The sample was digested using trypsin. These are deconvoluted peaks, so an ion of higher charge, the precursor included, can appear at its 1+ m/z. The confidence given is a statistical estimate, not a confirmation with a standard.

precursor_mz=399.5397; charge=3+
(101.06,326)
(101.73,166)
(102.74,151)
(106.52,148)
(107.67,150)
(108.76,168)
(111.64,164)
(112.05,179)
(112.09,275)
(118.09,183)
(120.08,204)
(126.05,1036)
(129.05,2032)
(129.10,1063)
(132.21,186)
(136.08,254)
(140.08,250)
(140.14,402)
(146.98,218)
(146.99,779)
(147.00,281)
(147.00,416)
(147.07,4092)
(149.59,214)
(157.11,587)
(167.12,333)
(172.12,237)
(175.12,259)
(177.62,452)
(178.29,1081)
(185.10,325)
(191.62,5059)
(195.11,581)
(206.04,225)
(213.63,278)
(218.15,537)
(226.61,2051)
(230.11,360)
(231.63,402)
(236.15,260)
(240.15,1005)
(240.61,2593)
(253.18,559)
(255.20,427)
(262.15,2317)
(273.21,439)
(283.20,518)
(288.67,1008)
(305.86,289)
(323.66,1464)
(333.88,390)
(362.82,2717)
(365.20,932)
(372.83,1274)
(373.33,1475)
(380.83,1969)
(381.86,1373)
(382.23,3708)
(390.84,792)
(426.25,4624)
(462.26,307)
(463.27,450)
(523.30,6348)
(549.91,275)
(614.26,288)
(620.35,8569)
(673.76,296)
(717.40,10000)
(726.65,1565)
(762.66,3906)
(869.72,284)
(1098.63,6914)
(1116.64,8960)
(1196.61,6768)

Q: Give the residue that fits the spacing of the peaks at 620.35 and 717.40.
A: The match is proline (P): gap 97.05, residue mass 97.05.

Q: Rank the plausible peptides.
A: RRS[Phospho]PPPPGPR
Probability correct: 99%

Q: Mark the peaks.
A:
imm(R-NH3)	112.09
b2++	157.11
PP-CO internal	167.12
y1	175.12
b3-H3PO4++	191.62
PP internal	195.11
y4++	213.63
b4-H3PO4++	240.15
b3++	240.61
y5++	262.15
b5-H3PO4++	288.67
b3-H3PO4	382.23
y4	426.25
y5	523.30
y6	620.35
y7	717.40
prec	1196.61

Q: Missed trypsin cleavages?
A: 2 missed: after R1 and R2.

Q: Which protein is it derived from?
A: C3H1-type domain-containing protein (A0A913XLN1), residues 814 to 823.